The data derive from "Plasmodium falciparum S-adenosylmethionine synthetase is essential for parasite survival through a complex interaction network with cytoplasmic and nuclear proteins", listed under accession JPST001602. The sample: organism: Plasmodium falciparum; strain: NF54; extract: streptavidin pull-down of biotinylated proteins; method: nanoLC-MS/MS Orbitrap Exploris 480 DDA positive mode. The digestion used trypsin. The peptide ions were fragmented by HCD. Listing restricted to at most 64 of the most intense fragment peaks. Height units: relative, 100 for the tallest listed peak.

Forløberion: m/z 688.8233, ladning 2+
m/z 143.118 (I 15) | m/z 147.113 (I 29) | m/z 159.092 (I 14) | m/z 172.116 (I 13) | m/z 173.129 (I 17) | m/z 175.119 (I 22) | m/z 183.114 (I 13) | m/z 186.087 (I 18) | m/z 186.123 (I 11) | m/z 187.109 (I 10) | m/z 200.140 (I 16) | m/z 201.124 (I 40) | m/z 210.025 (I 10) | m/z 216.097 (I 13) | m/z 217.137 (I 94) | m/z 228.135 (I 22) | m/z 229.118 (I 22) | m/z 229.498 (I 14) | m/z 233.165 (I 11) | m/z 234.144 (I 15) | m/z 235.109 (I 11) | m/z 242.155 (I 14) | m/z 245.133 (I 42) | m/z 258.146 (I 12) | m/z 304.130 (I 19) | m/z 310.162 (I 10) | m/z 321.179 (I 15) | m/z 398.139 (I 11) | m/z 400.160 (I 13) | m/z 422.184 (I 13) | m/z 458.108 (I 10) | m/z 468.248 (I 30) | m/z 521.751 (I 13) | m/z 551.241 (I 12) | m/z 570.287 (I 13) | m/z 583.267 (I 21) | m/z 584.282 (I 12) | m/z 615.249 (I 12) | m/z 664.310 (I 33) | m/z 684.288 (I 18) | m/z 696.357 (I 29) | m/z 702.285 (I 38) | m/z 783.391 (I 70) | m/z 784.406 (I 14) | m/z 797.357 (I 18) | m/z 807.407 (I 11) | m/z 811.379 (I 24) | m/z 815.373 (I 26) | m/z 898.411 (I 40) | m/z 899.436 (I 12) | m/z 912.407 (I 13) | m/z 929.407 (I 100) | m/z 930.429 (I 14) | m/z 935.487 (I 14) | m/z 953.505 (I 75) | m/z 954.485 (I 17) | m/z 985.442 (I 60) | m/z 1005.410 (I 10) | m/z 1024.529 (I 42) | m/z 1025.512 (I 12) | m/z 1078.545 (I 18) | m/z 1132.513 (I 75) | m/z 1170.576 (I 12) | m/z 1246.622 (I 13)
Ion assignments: 175.119 y1 | 422.184 y3 | 664.310 y5 | 811.379 y6 | 898.411 y7 | 985.442 y8 | 1132.513 y9 | 245.133 b2 | 217.137 a2
Suggested sequence: MLFSSFLESC[+57.0215]R - 99%
Modified residues: carbamidomethylation on C10 | Chemical formula: C60H93N15O18S2 | Precursor error: +4.1 ppm | Explained intensity: 27% | Backbone bonds with an ion: 7 of 10 | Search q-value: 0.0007 | Measured neutral mass: 1375.632 Da
Apparently also in the isolation window: FDHTNSLNIAGLSLDFSSK, 3+, precursor 689.35. Ions: 147.113 y1 | 234.144 y2 | 321.179 y3 | 400.160 b3 | 468.248 y4 | 696.357 y6 | 702.285 b6 | 783.391 y7 | 815.373 b7 | 1024.529 y10